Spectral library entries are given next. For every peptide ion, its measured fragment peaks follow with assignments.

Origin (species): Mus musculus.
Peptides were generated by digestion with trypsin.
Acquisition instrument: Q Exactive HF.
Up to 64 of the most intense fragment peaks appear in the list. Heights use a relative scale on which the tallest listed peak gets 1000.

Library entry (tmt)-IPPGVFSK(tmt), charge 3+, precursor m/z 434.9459
* [103.055,72]
* [115.087,11]
* [120.081,1000] [immonium F]
* [143.082,11]
* [155.082,36] [internal PG]
* [159.092,12]
* [162.092,27]
* [167.118,12] [internal PP-28]
* [173.150,32]
* [175.157,12]
* [176.160,27]
* [186.153,21]
* [188.160,27]
* [195.113,40] [internal PP]
* [207.113,42]
* [210.951,11]
* [219.149,13]
* [220.658,34]
* [224.140,19]
* [226.155,44]
* [229.167,26]
* [229.186,12]
* [230.171,651] [intact tag]
* [248.181,12]
* [252.135,154] [internal PPG]
* [254.150,16] [internal PGV]
* [258.672,14]
* [301.244,27]
* [314.257,13]
* [315.260,318] [a1]
* [323.208,200]
* [329.239,60]
* [331.254,14]
* [342.252,31]
* [343.254,822] [b1]
* [351.203,80] [internal PPGV]
* [376.276,323] [y1]
* [396.317,12]
* [428.308,43]
* [440.307,65] [b2]
* [445.299,19] [y2-18]
* [456.339,39]
* [459.312,15]
* [462.305,28]
* [463.308,604] [y2]
* [473.293,27]
* [499.345,54]
* [512.360,11]
* [513.361,210]
* [516.336,64]
* [556.367,380]
* [566.384,39] [a4]
* [580.332,16]
* [592.366,26] [y3-18]
* [593.378,17]
* [594.382,309] [b4]
* [610.377,216] [y3]
* [627.440,75]
* [629.419,11]
* [655.435,276]
* [665.456,68] [a5]
* [693.451,51] [b5]
* [726.472,93]
* [766.469,11] [y5]
Confidence: near certain

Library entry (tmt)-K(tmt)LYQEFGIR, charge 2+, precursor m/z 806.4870
* [110.072,91]
* [116.071,38]
* [120.081,54] [immonium F]
* [136.076,50] [immonium Y]
* [143.118,36]
* [155.126,43]
* [156.123,38]
* [158.093,69] [y1-17]
* [158.136,54]
* [173.072,46]
* [173.150,59]
* [175.119,268] [y1]
* [176.160,88]
* [177.103,41]
* [181.097,40]
* [186.153,54]
* [188.160,95]
* [230.171,1000] [intact tag]
* [247.197,53]
* [248.181,44]
* [287.192,71]
* [290.186,47]
* [315.260,74]
* [343.255,60]
* [350.761,38]
* [358.266,56]
* [376.276,228]
* [386.260,63]
* [429.304,42]
* [444.285,41]
* [482.222,43]
* [482.325,57]
* [489.361,65]
* [492.294,197] [y4]
* [496.322,93] [b4^2]
* [515.347,39]
* [529.343,68]
* [546.845,75]
* [559.435,80] [a1]
* [560.844,176] [b5^2]
* [587.429,180] [b1]
* [602.368,45]
* [620.382,52]
* [634.376,69] [b6^2]
* [662.890,116] [b7^2]
* [700.515,75] [b2]
* [782.452,38]
* [797.973,47] [precursor-17^2]
* [863.578,46] [b3]
* [878.509,38]
* [879.506,60]
* [912.459,50] [y7]
* [991.639,59] [b4]
* [1025.547,81] [y8]
* [1120.679,74] [b5]
* [1280.723,41]
* [1324.774,45] [b7]
* [1382.800,59]
* [1436.813,72]
* [1437.818,90]
* [1440.823,52]
* [1453.837,178]
* [1454.840,408]
* [1457.849,203]
Confidence: near certain

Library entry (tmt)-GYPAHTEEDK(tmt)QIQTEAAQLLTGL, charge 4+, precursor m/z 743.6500
* [101.072,320] [immonium Q]
* [102.056,96] [immonium E]
* [110.072,641] [immonium H]
* [120.081,203]
* [132.102,229] [y1]
* [143.118,146]
* [159.077,311] [internal TG]
* [167.056,99]
* [189.124,292] [y2]
* [197.129,101] [internal LT-18]
* [200.104,104] [internal AQ]
* [215.140,126] [internal LT]
* [230.171,443] [intact tag]
* [231.098,97] [internal TE]
* [276.167,124]
* [290.171,211] [y3]
* [299.062,213]
* [301.059,101]
* [302.135,85] [internal TEA]
* [316.694,81]
* [359.029,92]
* [361.027,90]
* [376.276,225]
* [378.206,305] [b5^2]
* [385.238,101]
* [405.728,86]
* [419.725,93] [b6-18^2]
* [428.730,213] [b6^2]
* [450.256,312] [b2]
* [493.251,109] [b7^2]
* [529.613,237] [b10^3]
* [557.774,107] [b8^2]
* [562.968,158]
* [566.297,142]
* [571.964,93]
* [572.299,1000] [b11^3]
* [590.352,108] [a4]
* [600.664,135]
* [603.991,151]
* [609.994,542] [b12^3]
* [615.285,174] [b9^2]
* [616.005,85]
* [618.346,712] [b4]
* [630.369,100]
* [646.678,215]
* [652.680,724] [b13^3]
* [674.357,140]
* [680.360,362]
* [686.364,223] [b14^3]
* [720.045,99]
* [723.373,352]
* [729.377,478] [b15^3]
* [747.052,93]
* [747.383,177]
* [753.057,251] [b16^3]
* [755.404,176] [b5]
* [793.918,175] [b10^2]
* [857.944,345] [b11^2]
* [900.488,97]
* [914.488,297] [b12^2]
* [978.519,182] [b13^2]
* [1093.565,152] [b15^2]
* [1129.083,116] [b16^2]
* [1229.563,121] [b9]
Confidence: near certain